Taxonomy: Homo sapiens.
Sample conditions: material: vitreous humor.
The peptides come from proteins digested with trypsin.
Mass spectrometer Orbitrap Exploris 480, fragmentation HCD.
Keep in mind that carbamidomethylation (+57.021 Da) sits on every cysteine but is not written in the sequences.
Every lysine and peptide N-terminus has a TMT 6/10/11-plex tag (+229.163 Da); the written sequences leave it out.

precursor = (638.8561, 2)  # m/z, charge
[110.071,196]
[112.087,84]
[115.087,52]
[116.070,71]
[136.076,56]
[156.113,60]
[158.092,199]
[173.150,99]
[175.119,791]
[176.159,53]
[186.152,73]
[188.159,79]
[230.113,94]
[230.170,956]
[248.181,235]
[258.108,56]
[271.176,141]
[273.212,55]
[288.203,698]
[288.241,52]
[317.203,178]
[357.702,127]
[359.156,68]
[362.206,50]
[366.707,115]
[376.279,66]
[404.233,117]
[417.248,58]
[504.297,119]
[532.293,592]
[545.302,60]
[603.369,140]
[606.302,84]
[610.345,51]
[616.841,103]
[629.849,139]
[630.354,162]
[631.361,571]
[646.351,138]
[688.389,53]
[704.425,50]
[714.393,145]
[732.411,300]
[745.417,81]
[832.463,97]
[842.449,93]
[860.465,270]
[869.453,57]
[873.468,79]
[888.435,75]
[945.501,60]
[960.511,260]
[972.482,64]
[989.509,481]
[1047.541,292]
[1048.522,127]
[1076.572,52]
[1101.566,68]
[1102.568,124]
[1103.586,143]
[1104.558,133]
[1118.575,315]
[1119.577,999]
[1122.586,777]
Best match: SSQVTQELR
Certainty: almost certain, 99%
Not ruled out: -
Mods: only the fixed ones
Calculated monoisotopic mass: 1275.6986 Da
Source protein: Apolipoprotein E (APOE, P02649)
Residues: 71-79
Protein's organism: Homo sapiens
Peptide ends: one end was not made by the enzyme
Peak assignments:
230.170 tag ion
175.119 y1+
288.203 y2+
532.293 b3+
631.361 b4+
989.509 b7+
732.411 b5+
860.465 b6+
960.511 y8+
158.092 y1-NH3+
317.203 b1+
630.354 precursor-H2O++ M+1
714.393 b5-H2O+
271.176 y2-NH3+
603.369 a4+
629.849 precursor-H2O++
646.351 y5+
504.297 a3+
404.233 b2+
230.113 int TQ
842.449 b6-H2O+
112.087 immonium R-NH3
745.417 y6+
873.468 y7+
359.156 int TQE
972.482 b7-NH3+
545.302 y4+
417.248 y3+
258.108 int QE